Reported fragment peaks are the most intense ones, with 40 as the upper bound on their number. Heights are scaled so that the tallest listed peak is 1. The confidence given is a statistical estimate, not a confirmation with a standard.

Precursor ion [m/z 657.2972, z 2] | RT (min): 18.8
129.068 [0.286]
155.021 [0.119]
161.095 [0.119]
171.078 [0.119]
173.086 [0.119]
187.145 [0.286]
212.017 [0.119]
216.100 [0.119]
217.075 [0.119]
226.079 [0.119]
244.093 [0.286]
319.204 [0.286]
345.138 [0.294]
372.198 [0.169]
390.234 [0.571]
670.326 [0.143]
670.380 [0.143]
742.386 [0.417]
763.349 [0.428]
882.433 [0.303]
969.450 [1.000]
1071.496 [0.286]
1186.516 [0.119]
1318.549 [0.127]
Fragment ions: 390.23 = y_4+; 882.43 = y_8+; 969.45 = y_9+ +S; 129.07 = b_2+ +GA; 244.09 = b_3+ +D; 345.14 = b_4+ +T; 226.08 = b_3-H2O+; 216.10 = a_3+
Leading candidate: GADTSDETFAATK, strong, 90%
Calculated monoisotopic mass: 1312.5783 Da | Precursor mass error: +1.2 ppm | Bond coverage: 5 of 12 | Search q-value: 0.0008 | Measured neutral mass: 1312.580 Da | Residues the ladder does not order: G1-A2, D6-F9, A10-K13

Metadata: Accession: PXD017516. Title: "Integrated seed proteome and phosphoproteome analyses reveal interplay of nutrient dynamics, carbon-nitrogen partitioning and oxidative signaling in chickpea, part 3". The sample was taken from Cicer arietinum. The proteins had been digested by trypsin. Acquired on TripleTOF 6600.